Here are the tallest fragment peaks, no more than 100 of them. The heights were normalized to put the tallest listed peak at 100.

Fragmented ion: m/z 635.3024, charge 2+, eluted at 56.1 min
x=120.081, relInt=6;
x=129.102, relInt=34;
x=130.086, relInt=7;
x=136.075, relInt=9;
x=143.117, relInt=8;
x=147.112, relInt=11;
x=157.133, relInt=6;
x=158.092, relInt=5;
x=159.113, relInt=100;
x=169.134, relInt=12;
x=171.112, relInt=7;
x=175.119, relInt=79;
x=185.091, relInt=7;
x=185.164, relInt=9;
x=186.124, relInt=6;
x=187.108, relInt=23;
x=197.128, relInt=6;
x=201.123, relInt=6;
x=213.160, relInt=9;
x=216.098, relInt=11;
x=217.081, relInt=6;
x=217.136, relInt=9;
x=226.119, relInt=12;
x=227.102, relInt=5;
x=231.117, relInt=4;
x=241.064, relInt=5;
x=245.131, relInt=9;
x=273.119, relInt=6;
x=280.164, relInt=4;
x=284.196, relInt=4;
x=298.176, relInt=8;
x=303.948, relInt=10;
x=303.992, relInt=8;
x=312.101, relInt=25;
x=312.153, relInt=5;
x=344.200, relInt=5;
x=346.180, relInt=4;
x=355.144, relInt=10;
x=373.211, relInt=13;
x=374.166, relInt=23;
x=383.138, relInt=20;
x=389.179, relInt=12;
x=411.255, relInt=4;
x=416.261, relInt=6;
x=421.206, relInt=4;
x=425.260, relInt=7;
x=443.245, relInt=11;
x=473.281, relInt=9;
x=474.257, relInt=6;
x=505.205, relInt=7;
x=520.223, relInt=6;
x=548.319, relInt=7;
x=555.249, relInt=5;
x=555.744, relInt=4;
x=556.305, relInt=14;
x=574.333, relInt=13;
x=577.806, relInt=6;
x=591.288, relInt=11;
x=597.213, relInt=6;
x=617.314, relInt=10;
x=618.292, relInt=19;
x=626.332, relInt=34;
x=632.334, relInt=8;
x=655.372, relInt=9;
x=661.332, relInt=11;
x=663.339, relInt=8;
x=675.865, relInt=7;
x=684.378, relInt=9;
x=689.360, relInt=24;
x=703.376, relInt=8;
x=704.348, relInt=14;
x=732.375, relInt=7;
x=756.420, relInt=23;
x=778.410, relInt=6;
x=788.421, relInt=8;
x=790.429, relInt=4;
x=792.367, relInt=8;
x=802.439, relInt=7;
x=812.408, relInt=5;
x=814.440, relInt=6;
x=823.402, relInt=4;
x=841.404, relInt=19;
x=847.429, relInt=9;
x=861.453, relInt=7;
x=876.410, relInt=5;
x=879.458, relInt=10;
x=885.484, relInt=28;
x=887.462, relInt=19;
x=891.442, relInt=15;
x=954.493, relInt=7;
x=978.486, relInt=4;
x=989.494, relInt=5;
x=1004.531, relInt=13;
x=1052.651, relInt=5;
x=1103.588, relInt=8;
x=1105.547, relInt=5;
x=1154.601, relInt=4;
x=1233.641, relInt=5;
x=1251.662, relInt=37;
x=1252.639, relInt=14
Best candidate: C[+39.9949]PAAMTVMHLR
P(correct): 75%
Not ruled out: something unlisted (prob. 25%)
Measured neutral mass: 1268.590 Da
Peak identities:
175.12 → y1+ +R
425.26 → y3+ +HL
556.31 → y4+ +M
655.37 → y5+ +V
756.42 → y6+ +T
887.46 → y7+ +M
241.06 → b2+ +C[+39.9949]P
312.10 → b3+ +A
383.14 → b4+ +A
158.09 → y1-NH3+
597.21 → b6-H2O+
355.14 → a4+

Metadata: Organism of origin: Homo sapiens. Conditions of this sample: run type: blank. Cleavage enzyme: trypsin. The measurements used Q Exactive HF as the mass spectrometer and HCD for fragmentation.